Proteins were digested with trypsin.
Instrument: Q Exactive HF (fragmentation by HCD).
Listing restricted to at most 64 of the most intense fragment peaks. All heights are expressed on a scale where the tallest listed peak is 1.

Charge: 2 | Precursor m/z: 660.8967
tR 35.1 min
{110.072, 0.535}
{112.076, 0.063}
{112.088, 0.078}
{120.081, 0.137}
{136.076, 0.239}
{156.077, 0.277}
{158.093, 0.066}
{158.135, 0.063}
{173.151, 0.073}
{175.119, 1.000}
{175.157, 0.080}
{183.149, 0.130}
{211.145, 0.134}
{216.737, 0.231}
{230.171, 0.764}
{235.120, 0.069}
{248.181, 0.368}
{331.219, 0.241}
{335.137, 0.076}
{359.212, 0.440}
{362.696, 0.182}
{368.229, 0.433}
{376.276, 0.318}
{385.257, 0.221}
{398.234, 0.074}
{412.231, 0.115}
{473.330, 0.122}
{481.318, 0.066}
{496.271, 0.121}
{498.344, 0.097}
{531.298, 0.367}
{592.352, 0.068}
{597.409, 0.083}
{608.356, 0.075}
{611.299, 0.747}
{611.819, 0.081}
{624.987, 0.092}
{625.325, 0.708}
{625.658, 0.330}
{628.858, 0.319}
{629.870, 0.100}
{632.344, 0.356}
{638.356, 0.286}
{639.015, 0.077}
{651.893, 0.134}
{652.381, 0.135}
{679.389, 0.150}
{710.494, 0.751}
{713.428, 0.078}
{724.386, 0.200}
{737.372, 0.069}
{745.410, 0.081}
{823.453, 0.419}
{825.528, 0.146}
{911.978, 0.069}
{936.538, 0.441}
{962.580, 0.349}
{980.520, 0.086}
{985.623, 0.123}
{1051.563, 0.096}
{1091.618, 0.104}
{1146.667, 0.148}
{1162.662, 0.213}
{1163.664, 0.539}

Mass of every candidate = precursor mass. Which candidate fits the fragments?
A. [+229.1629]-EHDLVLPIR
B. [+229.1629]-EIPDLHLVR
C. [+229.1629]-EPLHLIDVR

[+229.1629]-EHDLVLPIR, labeled A. Matching the b and y ions to the spectrum gives 16 for A, 4 for B and 4 for C.

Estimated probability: 0.99
Identified fragments: 175.119 (y(1) +R), 385.257 (y(3) +PI), 498.344 (y(4) +L), 597.409 (y(5) +V), 710.494 (y(6) +L), 825.528 (y(7) +D), 962.580 (y(8) +H), 359.212 (b(1) +[+229.1629]-E), 496.271 (b(2) +H), 611.299 (b(3) +D), 724.386 (b(4) +L), 362.696 (b(4)^2), 823.453 (b(5) +V), 412.231 (b(5)^2), 936.538 (b(6) +L), 1146.667 (b(8) +PI), 158.093 (y(1)-NH3), 368.229 (y(3)-NH3), 481.318 (y(4)-NH3), 331.219 (a(1)), 651.893 (prec-H2O^2), 652.381 (prec-NH3^2), 183.149 (LP-CO internal), 211.145 (LP internal), 110.072 (H immonium), 112.088 (R-NH3 immonium), 230.171 (cleaved tag)